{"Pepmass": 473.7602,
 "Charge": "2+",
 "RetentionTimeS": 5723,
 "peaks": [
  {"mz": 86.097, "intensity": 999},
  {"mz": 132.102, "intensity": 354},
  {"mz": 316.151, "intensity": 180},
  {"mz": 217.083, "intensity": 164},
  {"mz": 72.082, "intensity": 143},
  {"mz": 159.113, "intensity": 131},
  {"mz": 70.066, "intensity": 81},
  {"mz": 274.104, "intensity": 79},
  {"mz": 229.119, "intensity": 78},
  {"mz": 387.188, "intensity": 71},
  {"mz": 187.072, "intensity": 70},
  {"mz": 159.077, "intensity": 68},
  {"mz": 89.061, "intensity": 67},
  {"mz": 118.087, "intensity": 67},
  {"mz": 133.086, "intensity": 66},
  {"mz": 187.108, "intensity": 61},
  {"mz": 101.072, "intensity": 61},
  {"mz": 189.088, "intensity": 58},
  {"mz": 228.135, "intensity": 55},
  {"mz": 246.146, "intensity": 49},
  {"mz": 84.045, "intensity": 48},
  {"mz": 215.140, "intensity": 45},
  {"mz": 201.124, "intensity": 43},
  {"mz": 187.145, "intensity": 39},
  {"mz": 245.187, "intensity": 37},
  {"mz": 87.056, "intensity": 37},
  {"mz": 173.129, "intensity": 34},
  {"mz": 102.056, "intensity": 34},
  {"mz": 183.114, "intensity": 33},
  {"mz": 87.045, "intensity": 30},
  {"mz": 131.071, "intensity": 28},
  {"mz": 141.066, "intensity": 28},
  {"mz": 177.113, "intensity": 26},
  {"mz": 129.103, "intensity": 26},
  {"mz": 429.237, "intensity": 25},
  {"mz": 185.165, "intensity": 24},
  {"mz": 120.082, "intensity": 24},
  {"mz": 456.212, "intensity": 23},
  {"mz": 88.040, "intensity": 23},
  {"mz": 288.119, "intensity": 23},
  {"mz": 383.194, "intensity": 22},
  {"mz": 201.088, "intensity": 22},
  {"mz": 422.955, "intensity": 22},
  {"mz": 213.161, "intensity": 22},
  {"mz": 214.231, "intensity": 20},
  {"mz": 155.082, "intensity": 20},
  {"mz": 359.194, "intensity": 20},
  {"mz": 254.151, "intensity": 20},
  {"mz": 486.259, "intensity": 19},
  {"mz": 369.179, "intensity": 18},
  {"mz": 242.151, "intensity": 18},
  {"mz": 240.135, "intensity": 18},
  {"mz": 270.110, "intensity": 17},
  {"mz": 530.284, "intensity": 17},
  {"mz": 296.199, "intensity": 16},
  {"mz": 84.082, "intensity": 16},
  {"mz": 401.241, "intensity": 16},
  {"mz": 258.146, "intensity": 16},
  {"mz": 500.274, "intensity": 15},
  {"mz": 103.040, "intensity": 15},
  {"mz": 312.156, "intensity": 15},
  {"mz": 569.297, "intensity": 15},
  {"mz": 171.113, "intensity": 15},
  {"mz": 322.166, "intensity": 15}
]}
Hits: {"SEVITGDLL": "near certain, 99%"}
Intensity explained: 66% | Cleavages seen: 6 of 8 | Protein: Solute carrier family 35 member F6 (SLC35F6, Q8N357) | Position in protein: 174-182 | Precursor neutral mass: 945.506 Da | Stretches of unproven order: S1-E2, G6-D7
Labelled peaks: V immonium (72.08) | E-H2O immonium (84.05) | L/I immonium (86.10) | D immonium (88.04) | E immonium (102.06) | y1 (132.10) | internal TG-H2O (141.07) | internal TG (159.08) | internal VI-CO (185.17) | internal IT-CO (187.15) | a2 (189.09) | internal EV-CO (201.12) | internal VI (213.16) | internal IT (215.14) | b2 (217.08) | internal EV (229.12) | y2 (245.19) | internal TGD (274.10) | b3 (316.15) | internal ITGD (387.19) | a4 (401.24) | b4 (429.24) | y5-H2O (500.27) | b5 (530.28) | b6-H2O (569.30)

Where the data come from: The sample is from Homo sapiens. Sample conditions: strain: HAP1; material: cultured cells; extract: HLA class I immunopeptides (W6/32 immunoprecipitation). No protease digestion was performed before the peptides were measured. MS2 spectra: HCD, acquired on Q Exactive HF.